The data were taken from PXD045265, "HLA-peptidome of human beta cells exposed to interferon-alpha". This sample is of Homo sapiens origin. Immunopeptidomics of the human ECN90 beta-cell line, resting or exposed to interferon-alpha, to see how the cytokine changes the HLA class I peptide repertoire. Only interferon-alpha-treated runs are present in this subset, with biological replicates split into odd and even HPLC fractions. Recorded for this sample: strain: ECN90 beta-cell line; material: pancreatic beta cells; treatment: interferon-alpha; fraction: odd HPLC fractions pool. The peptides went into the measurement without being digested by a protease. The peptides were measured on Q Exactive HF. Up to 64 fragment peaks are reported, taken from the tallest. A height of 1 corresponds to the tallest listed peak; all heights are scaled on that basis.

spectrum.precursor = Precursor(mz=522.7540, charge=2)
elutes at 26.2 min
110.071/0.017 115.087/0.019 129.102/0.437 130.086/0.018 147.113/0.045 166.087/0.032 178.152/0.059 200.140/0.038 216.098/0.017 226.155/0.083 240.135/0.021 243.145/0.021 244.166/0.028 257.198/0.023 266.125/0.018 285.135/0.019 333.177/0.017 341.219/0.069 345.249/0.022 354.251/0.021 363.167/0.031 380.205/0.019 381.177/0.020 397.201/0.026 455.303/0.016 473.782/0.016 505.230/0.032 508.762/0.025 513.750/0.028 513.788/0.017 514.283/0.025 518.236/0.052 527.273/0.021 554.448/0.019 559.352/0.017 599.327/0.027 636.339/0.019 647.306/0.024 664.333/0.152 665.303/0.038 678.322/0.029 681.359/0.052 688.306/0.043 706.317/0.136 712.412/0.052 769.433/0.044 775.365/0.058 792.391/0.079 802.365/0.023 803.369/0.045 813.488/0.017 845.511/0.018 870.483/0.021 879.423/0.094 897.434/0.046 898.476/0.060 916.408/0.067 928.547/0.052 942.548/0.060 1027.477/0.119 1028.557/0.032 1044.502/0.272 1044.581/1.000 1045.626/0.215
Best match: KNHFHQSF
Confidence: high, 99%
PTMs: none
Chemical formula: C48H65N15O12
Error: -0.3 ppm
Share of listed intensity explained: 25%
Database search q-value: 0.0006
Source protein: E3 SUMO-protein ligase ZNF451 (ZNF451, Q9Y4E5)
Species: Homo sapiens
Peak annotations: {"1044.502": "precursor", "664.333": "b5", "879.423": "b7", "792.391": "b6", "916.408": "y7", "775.365": "b6-NH3", "518.236": "y4", "665.303": "y5", "166.087": "y1", "363.167": "y3-H2O", "513.750": "precursor-H2O(2+)", "647.306": "b5-NH3", "802.365": "y6", "527.273": "b4", "243.145": "b2", "381.177": "y3", "380.205": "b3", "636.339": "a5", "110.071": "imm. H"}
Looks chimeric with: RTQNVLGEK, charge 2, m/z 522.79; its peaks: y1 147.113, y3 333.177, b5 599.327, b6 712.412, b7 769.433, b8 898.476